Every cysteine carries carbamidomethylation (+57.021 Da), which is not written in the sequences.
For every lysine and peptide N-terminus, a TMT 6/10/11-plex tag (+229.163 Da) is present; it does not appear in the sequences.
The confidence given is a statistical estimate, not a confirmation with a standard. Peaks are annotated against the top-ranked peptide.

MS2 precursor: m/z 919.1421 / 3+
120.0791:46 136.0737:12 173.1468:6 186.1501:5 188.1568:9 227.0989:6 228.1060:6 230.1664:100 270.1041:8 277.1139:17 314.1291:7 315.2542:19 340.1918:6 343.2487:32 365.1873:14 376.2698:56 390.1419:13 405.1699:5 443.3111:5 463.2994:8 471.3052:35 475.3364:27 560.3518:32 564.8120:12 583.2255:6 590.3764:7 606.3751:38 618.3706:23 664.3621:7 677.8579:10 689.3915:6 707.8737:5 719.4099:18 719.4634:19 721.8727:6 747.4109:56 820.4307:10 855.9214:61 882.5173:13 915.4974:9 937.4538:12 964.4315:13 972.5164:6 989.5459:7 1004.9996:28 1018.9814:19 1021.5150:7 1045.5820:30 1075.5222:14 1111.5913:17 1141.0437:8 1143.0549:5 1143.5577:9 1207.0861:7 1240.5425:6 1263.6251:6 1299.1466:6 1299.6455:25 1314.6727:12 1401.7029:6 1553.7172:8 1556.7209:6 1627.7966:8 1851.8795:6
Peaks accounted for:
* 230.17 = intact tag
* 855.92 = b14 2+
* 376.27 = y1
* 747.41 = b4
* 120.08 = imm F
* 606.38 = y3
* 471.31 = b2
* 343.25 = b1
* 1045.58 = y6
* 1005.00 = y16 2+
* 475.34 = y2
* 618.37 = b3
* 719.46 = y4
* 1018.98 = b16 2+
* 315.25 = a1
* 1111.59 = b8-NH3
* 277.11 = internal-FE
* 1075.52 = b17 2+
* 882.52 = y5
* 136.07 = imm Y
* 564.81 = b8 2+
* 937.45 = b15 2+
* 1314.67 = y9
* 677.86 = b10 2+
* 915.50 = b6
* 1143.56 = y18 2+ isotope
* 1141.04 = b18 2+
* 270.10 = internal-PGD
* 1627.80 = y12
* 590.38 = a3
* 314.13 = internal-PES
* 1207.09 = y19 2+
* 583.23 = internal-PESPGD
* 1401.70 = y10
* 972.52 = b7
* 227.10 = internal-EP
* 405.17 = internal-QFE
* 443.31 = a2
* 1143.05 = y18 2+
Candidates, best first:
1. LQFEPAGRPESPGDYYLMVK (almost certain, 99%)
Elemental formula: C121[13C]8H197N27[15N]2O35S
Mass error: -14.9 ppm
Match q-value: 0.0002
From protein: Exonuclease 3'-5' domain-containing protein 2 (Exd2, Q8VEG4)
Residues: 426-445
Stretches of unproven order: P5-A6, P9-E10, P12-D14

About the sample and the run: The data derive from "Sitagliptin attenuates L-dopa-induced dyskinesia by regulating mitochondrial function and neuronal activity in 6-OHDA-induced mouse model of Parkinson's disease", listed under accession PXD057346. The sample under study is from Mus musculus. Conditions of this sample: run type: fraction series; material: striatum; mixed conditions: vehicle + L-dopa and sitagliptin + L-dopa; fraction: fraction 09. Protease used: trypsin. The spectra come from Orbitrap Exploris 240, and fragmentation was by HCD.